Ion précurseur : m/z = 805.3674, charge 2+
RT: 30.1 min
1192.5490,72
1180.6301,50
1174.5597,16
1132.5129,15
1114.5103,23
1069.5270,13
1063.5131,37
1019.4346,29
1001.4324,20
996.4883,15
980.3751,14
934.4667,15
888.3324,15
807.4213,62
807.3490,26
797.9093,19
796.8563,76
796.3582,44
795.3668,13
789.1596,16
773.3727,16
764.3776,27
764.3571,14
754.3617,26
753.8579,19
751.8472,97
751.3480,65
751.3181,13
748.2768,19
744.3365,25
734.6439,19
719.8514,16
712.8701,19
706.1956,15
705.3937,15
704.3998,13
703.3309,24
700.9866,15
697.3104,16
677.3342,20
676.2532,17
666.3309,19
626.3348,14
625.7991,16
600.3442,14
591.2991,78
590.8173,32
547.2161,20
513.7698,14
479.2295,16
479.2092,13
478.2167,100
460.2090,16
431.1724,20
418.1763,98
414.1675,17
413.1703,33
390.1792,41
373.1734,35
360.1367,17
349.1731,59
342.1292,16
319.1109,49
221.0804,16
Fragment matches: 221.08 y2 +DS, 349.17 y3 +K, 478.22 y4 +E, 591.30 y5 +I, 934.47 y8 +ETL, 1063.51 y9 +E, 1192.55 y10 +E, 703.33 y12^2+ +NV, 319.11 b3 +GM(+15.99)N, 418.18 b4 +V, 547.22 b5 +E, 676.25 b6 +E, 1019.43 b9 +ETL, 1132.51 b10 +I, 460.21 y4-H2O, 1174.56 y10-H2O, 888.33 b8-H2O, 1001.43 b9-H2O, 1114.51 b10-H2O, 744.34 b13-NH3^2+, 390.18 a4, 796.36 prec-H2O^2+, 796.86 prec-NH3^2+, 342.13 EET-H2O internal, 360.14 EET internal, 373.17 EKD internal
Leading candidate: GM(+15.99)NVEEETLIEKDS (firm, 99%)
Mods: oxidation on M2 | Formula: C65H108N16O29S | Error: +0.8 ppm | Matched intensity: 53% | Cleavages seen: 9 of 13 | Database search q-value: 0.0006 | Residues the ladder does not order: G1-M2, E7-L9, D13-S14

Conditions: Source species: Bos taurus. Sample conditions: material: feces; setting: rewilded free-ranging herd, forest and coastal foraging; extract: microbial cell protein, in-gel tryptic digest. Enzymatic digestion was performed using trypsin. Measured on timsTOF Pro.